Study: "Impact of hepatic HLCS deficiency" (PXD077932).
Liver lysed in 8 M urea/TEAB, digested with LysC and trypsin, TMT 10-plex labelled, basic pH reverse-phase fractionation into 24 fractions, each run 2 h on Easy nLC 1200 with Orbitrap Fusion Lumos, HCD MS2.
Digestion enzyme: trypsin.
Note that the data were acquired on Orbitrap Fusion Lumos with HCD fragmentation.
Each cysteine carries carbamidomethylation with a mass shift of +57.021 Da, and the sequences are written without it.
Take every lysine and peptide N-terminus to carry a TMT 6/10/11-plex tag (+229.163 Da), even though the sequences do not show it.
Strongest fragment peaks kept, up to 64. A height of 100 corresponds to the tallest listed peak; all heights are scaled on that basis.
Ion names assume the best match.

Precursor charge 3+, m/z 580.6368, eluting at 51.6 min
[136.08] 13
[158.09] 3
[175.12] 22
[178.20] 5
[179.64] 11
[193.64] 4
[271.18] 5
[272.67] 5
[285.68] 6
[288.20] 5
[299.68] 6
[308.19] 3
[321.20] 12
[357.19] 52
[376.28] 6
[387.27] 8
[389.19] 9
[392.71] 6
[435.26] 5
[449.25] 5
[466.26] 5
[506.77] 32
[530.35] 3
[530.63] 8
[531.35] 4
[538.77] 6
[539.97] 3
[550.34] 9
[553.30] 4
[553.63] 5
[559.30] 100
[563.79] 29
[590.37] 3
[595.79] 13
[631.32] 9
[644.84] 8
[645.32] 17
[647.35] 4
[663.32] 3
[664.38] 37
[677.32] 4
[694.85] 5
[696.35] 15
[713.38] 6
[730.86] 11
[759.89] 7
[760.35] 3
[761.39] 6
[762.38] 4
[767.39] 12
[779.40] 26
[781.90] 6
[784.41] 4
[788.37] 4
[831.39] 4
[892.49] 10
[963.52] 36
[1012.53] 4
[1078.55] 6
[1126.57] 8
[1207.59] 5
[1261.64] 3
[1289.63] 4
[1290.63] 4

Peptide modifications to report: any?
Modified: yes (oxidation on M2).

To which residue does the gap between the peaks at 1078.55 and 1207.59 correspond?
Difference 129.04, in line with glutamate (E) (residue mass 129.04).

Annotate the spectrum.
parent-64(3+) at 559.30, y5 at 664.38, y8 at 963.52, y6 at 779.40, y1 at 175.12, b3-17 at 645.32, immonium Y at 136.08, b8(2+) at 595.79, y7 at 892.49, y4 at 550.34, b4(2+) at 389.19, b8-64 at 1126.57, y3 at 387.27, y6-18 at 761.39, b4-64 at 713.38, b7(2+) at 538.77, y9 at 1078.55, y2-17 at 271.18, y2 at 288.20, y10 at 1207.59, b7-64 at 1012.53, b1(2+) at 193.64, b5-64 at 784.41, b5-17 at 831.39, b9(2+) at 677.32, y11-64 at 1290.63, y5-17 at 647.35, b9-64 at 1289.63, y6-17 at 762.38, b4-17 at 760.35, y1-17 at 158.09

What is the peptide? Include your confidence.
RM(ox)EDALDNYVIR
Est. probability: 99%